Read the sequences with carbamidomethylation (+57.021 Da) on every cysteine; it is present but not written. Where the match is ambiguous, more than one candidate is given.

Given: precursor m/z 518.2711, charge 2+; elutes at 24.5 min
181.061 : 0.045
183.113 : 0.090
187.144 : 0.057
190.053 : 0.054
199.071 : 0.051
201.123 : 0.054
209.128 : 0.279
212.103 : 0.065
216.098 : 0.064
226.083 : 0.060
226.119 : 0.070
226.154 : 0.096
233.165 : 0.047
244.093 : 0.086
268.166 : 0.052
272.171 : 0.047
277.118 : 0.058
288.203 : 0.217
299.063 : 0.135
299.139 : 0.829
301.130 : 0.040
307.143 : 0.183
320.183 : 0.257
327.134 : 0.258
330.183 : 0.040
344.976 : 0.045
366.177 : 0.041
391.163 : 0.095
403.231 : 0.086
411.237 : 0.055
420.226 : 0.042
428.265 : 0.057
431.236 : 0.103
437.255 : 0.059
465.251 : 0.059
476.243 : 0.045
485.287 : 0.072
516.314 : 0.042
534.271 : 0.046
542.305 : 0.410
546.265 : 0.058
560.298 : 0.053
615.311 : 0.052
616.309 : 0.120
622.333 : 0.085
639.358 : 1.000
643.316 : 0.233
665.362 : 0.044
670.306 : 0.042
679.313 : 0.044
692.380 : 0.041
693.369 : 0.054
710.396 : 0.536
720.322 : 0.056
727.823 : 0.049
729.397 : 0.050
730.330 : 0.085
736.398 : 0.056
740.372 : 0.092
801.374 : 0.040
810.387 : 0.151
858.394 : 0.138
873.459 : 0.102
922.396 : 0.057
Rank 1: [Delta:H(2)C(2)]-AKFENLCK
Conf.: very low
Peak annotations: y2 (307.143), y3 (420.226), y4 (534.271), y6 (810.387), b2 (226.154), b5 (616.309), b6 (729.397), b2-NH3 (209.128)

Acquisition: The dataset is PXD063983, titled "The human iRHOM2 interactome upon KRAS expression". Source organism: Homo sapiens. Sample details: material: cells (anti-HA immunoprecipitate); genotype: HA-iRhom2 wild type; treatment: GFP control; medium: DMEM high glucose with 10% FBS; extract: anti-HA pull-down, on-bead tryptic digest. The digest was prepared with trypsin. Which instrument and fragmentation? Q Exactive and HCD.